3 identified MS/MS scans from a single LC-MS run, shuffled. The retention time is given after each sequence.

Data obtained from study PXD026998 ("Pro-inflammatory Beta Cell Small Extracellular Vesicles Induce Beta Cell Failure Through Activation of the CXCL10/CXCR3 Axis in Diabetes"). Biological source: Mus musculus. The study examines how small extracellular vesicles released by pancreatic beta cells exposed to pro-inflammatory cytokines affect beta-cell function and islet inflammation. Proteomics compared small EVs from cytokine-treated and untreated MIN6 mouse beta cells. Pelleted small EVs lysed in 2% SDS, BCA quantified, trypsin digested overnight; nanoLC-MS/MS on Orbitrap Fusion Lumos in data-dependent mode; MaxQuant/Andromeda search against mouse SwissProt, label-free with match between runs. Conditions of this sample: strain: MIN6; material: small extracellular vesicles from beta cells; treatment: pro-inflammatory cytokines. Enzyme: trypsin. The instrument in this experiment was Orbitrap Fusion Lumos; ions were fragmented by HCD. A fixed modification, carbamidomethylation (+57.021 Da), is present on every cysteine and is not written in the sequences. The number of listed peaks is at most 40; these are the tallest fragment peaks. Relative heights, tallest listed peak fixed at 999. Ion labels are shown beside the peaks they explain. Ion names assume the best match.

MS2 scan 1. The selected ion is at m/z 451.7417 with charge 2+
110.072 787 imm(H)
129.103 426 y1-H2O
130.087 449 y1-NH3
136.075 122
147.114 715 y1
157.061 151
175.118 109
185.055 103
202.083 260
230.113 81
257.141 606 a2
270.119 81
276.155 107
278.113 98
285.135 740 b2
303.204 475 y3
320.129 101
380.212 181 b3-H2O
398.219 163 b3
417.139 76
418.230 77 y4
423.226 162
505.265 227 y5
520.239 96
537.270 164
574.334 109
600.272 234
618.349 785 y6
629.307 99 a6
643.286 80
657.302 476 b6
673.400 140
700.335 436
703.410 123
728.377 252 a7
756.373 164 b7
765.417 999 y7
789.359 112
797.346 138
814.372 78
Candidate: HFISDGVK [confident]
tR = 30.0 min

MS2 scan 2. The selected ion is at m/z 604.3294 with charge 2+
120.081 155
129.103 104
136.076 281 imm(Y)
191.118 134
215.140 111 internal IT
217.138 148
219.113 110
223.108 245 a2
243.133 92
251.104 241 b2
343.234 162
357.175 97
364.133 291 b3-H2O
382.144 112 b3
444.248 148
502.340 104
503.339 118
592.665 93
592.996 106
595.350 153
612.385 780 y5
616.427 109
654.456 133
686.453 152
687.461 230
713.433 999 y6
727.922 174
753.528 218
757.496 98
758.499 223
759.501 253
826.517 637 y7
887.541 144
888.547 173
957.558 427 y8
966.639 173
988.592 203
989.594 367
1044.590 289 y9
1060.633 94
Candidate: YSMITPNILR [confident]
tR = 73.3 min

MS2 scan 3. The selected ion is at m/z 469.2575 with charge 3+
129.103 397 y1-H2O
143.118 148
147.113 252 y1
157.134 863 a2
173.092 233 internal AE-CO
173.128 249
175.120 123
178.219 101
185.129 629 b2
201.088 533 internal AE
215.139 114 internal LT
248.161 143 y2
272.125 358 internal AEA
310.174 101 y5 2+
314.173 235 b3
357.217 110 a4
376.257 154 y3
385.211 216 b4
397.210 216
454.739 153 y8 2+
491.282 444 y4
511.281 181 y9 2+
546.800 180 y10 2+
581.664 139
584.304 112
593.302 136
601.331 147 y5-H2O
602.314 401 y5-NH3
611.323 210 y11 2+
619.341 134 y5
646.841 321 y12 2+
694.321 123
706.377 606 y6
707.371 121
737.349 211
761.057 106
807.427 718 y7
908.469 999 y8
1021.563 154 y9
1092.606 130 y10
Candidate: LAEALTTSQN(deam)KTK [confident]
tR = 29.5 min